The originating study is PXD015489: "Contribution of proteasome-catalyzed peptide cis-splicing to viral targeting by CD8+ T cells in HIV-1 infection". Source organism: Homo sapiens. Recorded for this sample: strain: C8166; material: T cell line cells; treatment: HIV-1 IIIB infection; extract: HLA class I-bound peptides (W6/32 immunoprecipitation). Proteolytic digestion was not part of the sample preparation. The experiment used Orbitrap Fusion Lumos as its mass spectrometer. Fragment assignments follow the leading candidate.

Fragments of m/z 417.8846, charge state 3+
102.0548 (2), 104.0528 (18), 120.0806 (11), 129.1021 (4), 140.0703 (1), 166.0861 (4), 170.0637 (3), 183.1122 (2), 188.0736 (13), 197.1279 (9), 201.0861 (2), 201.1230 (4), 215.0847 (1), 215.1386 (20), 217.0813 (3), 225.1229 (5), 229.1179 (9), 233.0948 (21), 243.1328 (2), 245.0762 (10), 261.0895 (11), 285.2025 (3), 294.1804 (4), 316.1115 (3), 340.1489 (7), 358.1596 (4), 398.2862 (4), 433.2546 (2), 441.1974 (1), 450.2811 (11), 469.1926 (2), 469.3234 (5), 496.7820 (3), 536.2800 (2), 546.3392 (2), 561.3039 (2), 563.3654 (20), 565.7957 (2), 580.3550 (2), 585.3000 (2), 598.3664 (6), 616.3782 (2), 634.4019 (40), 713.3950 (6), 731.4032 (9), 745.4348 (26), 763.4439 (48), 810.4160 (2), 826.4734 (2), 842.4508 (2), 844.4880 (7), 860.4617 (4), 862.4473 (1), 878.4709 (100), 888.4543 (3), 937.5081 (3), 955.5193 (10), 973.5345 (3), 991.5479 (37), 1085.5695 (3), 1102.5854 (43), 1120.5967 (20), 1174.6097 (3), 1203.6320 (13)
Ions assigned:
878.4709	y7
763.4439	y6
1102.5854	y9-H2O
634.4019	y5
991.5479	y8
745.4348	y6-H2O
233.0948	a2
1120.5967	y9
563.3654	y4
215.1386	int EL-CO
104.0528	immonium M
120.0806	immonium F
450.2811	y3
261.0895	b2
245.0762	int DE
229.1179	int LD
340.1489	int ELD-H2O
225.1229	int EL-H2O
469.3234	int ALRK
860.4617	y7-H2O
166.0861	y1
294.1804	y2
358.1596	int ELD
201.1230	int LD-CO
398.2862	int LRK
217.0813	int DE-CO
285.2025	int RK
316.1115	int DEA
102.0548	immonium E
546.3392	y4-NH3
243.1328	int EL
433.2546	y3-NH3
201.0861	int EA
Proposed peptide: MELDEALRKF
Probability correct: 99%
Lower-ranked matches: none in contention
Modified residues: none
Theoretical neutral mass: 1250.6329 Da
Error: -0.7 ppm
Cleavages seen: 9 of 9
Precursor neutral mass: 1250.632 Da
Residues whose order the peaks leave open: none